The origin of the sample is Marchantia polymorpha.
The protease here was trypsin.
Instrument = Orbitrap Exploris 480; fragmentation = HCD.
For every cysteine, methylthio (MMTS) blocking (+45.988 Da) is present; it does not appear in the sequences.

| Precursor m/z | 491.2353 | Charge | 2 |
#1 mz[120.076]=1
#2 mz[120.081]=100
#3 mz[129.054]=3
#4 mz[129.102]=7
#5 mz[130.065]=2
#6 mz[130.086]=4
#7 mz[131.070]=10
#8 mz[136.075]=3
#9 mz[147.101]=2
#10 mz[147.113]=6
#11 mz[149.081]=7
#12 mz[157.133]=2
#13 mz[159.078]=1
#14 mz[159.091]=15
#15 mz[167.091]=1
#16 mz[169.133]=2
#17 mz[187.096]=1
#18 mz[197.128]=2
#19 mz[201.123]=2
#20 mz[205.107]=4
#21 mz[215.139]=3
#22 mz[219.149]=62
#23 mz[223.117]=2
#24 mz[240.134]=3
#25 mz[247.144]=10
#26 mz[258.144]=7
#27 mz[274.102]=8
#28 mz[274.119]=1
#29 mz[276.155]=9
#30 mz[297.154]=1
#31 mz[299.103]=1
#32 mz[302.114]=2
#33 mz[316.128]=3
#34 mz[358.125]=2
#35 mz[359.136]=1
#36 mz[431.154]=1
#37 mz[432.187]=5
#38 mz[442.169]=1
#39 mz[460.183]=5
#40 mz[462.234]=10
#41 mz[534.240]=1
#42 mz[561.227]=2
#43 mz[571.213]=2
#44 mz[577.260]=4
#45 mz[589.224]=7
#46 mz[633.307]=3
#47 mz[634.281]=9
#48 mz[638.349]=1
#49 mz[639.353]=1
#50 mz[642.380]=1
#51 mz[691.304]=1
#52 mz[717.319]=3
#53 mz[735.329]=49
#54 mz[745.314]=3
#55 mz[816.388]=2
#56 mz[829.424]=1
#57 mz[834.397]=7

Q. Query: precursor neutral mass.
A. 980.456 Da, from (m/z − 1.00728) × 2.

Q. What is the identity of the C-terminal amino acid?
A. Lysine (K).

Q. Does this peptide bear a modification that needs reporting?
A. Negative.

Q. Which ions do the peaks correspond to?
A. y1 +K at 147.113, y2 +E at 276.155, y3 +W at 462.234, y4 +D at 577.260, y5 +G at 634.281, y6 +T at 735.329, y7 +V at 834.397, b2 +FV at 247.144, y1-H2O at 129.102, y1-NH3 at 130.086, y2-H2O at 258.144, y6-H2O at 717.319, y7-H2O at 816.388, a2 at 219.149, internal TG at 159.078, internal VT at 201.123, internal TGD at 274.102, internal DW-CO at 274.119, internal DW at 302.114, internal WE at 316.128, internal GDW at 359.136, internal DWE at 431.154, internal TGDW at 460.183, F immonium at 120.081, W immonium at 159.091

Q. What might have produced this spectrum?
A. FVTGDWEK (99%)

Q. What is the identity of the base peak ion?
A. mz=120.081; ion=F immonium; description=the immonium ion of phenylalanine